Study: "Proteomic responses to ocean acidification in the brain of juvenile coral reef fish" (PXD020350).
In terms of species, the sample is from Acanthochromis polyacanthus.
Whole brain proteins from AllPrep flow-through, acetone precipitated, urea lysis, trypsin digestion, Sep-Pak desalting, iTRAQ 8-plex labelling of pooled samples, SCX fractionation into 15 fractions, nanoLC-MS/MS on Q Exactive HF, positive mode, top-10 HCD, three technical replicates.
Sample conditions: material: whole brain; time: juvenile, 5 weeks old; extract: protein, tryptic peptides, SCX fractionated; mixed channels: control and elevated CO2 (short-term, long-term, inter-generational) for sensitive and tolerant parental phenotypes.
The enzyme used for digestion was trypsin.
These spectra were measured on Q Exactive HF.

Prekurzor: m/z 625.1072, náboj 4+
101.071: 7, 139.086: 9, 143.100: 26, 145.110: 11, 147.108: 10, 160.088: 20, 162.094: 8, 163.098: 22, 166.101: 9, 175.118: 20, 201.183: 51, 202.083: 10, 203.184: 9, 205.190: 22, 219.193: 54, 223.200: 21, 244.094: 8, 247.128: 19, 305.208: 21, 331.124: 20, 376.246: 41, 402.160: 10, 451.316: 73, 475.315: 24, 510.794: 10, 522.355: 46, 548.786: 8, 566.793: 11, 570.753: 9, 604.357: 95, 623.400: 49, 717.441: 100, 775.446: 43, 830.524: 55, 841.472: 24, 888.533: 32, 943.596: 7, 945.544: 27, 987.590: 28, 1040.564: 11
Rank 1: [iTRAQ8plex]-AVELLLASNEIAQSMTAK[iTRAQ8plex]
Conf.: near certain
PTMs: an iTRAQ 8-plex tag on the N-terminus and an iTRAQ 8-plex tag on K18
Chemical formula: C95[13C]14H189N27[15N]2O34S
Precursor error: -3.4 ppm
Intensity explained: 55%
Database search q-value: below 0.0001
Precursor neutral mass: 2496.400 Da
Assigned peaks: 101.071 is imm. Q, 202.083 is int SN, 244.094 is int NE, 305.208 is cleaved tag, 331.124 is int SNE, 376.246 is b1, 402.160 is int ASNE, 451.316 is y1, 475.315 is b2, 522.355 is y2, 604.357 is b3, 623.400 is y3, 717.441 is b4, 830.524 is b5, 841.472 is y5, 1040.564 is y7